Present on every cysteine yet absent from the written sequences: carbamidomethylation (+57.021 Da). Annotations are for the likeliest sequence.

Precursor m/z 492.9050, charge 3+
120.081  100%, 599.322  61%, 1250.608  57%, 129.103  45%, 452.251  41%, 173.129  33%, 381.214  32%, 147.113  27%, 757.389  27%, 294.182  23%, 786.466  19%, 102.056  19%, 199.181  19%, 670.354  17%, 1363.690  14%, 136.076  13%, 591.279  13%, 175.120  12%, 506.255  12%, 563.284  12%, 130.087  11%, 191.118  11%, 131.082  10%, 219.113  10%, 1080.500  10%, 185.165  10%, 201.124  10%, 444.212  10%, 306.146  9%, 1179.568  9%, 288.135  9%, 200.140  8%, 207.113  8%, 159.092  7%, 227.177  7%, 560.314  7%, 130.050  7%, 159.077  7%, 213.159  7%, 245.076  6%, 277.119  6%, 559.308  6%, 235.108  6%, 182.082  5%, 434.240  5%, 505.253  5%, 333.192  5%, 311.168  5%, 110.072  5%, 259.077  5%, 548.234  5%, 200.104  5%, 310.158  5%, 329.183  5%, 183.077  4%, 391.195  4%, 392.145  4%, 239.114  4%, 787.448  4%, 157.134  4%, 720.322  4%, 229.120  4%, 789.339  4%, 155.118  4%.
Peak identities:
- imm E, 102.056
- imm F, 120.081
- y1-H2O, 129.103
- y1-NH3, 130.087
- int(SA-CO), 131.082
- y1, 147.113
- int(SA), 159.077
- int(AF-CO), 191.118
- b2, 200.140
- int(SF-CO), 207.113
- int(AF), 219.113
- int(SF), 235.108
- int(ED), 245.076
- int(FE), 277.119
- int(SAF-H2O), 288.135
- y2, 294.182
- int(SAF), 306.146
- b3, 329.183
- y3, 381.214
- int(EDF), 392.145
- y4-H2O, 434.240
- b4, 444.212
- y4, 452.251
- a5, 563.284
- b5, 591.279
- y5, 599.322
- y6, 670.354
- b6, 720.322
- y7, 757.389
- b7-H2O, 789.339
Top hit: AKEDFESAFASFK (confident, 99%)
Modifications: none; Molecular formula: C68H97N15O22; Calculated monoisotopic mass: 1475.6933 Da; Precursor mass error: -0.1 ppm; Bonds covered: 11 of 12; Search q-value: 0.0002; From protein: EDE1 protein (SMACR_08160, A0A8S8ZCT8); Taxon: Sordaria macrospora; Observed mass: 1475.693 Da; Order not fixed by the main ion series: A1-K2

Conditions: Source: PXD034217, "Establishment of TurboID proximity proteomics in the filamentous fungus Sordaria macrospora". Source organism: Sordaria macrospora. Conditions of this sample: material: mycelium; medium: Sordaria Westergaard's medium with 50 nM biotin and 40 mg/L arginine; time: 4 days growth; treatment: biotin boost 10 µM, 30 min; extract: biotin affinity purification (Strep-Tactin). Peptides were generated by digestion with trypsin. Instrument for these spectra: Q Exactive HF. These are deconvoluted peaks, so an ion of higher charge, the precursor included, can appear at its 1+ m/z.